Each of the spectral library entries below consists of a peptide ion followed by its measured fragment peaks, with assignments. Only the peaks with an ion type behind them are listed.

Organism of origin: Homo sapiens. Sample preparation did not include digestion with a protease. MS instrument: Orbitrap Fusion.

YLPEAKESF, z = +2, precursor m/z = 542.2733
84.081[2] <imm. K-NH3>
86.097[12] <imm. L/I>
120.081[2] <imm. F>
136.076[16] <imm. Y>
166.086[2] <y1>
199.108[2] <internal PE-CO>
227.103[3] <internal PE>
249.160[14] <a2>
277.155[9] <b2>
298.140[2] <internal PEA>
426.235[2] <internal PEAK>
510.256[2] <y4>
555.278[2] <internal PEAKE>
581.294[4] <y5>
642.310[2] <internal PEAKES>
710.336[3] <y6>
807.388[100] <y7>
1083.541[28] <p>
Est. probability: 0.99

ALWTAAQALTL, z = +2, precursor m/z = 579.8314
86.096[86] <imm. L/I>
132.102[55] <y1>
157.133[31] <a2>
159.091[79] <imm. W>
185.128[27] <b2>
200.103[24] <internal AQ>
215.139[22] <y2-H2O>
233.150[100] <y2>
271.140[17] <internal AAQ>
417.272[18] <y4>
472.256[15] <b4>
525.283[20] <b5-H2O>
543.293[18] <b5>
545.328[34] <y5>
614.330[37] <b6>
616.366[20] <y6>
742.389[52] <b7>
770.439[18] <y8-H2O>
813.426[66] <b8>
908.495[14] <b9-H2O>
926.509[94] <b9>
956.526[15] <y9-H2O>
1027.555[24] <b10>
Est. probability: 0.99

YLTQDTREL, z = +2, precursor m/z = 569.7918
84.044[3] <imm. E-H2O>
86.097[8] <imm. L/I>
101.071[2] <imm. Q>
136.077[20] <imm. Y>
243.136[2] <y2-H2O>
249.162[11] <a2>
277.157[5] <b2>
417.250[1] <y3>
518.299[12] <y4>
633.327[8] <y5>
744.359[2] <y6-NH3>
761.386[7] <y6>
862.434[38] <y7>
975.519[3] <y8>
1007.485[3] <b8>
1138.584[100] <p>
Est. probability: 0.99

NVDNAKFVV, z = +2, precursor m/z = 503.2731
84.081[16] <imm. K-NH3>
87.055[5] <a1>
88.039[17] <imm. D>
118.086[24] <y1>
120.081[10] <imm. F>
186.124[53] <a2>
214.119[21] <b2>
230.078[7] <internal DN>
514.225[6] <b5>
677.398[7] <y6>
789.388[35] <b7>
792.426[71] <y7>
860.464[18] <a8>
888.457[67] <b8>
1005.540[100] <p>
Est. probability: 0.99

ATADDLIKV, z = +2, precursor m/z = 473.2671
84.080[16] <imm. K-NH3>
86.096[57] <imm. L/I>
100.075[14] <y1-H2O>
118.086[8] <y1>
145.097[25] <a2>
155.081[9] <b2-H2O>
173.092[24] <b2>
201.123[5] <internal DL-CO>
226.119[6] <b3-H2O>
229.118[4] <internal DL>
246.181[27] <y2>
302.099[17] <internal ADD>
414.728[6] <b8++>
415.182[8] <internal ADDL>
569.259[4] <b6-H2O>
587.377[6] <y5>
682.343[5] <b7-H2O>
700.352[17] <b7>
702.405[19] <y6>
773.440[90] <y7>
874.488[7] <y8>
945.527[100] <p>
Est. probability: 0.99

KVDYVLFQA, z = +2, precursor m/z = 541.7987
84.044[14] <imm. Q-NH3>
84.081[25] <imm. K-NH3>
86.097[73] <imm. L/I>
101.071[11] <imm. Q>
120.081[100] <imm. F>
136.077[18] <imm. Y>
201.089[10] <y2-NH3>
218.115[9] <y2>
276.136[11] <internal FQ>
378.169[8] <internal VDY>
478.271[8] <y4>
605.336[22] <b5>
718.420[60] <b6>
865.491[66] <b7>
993.549[27] <b8>
Est. probability: 0.95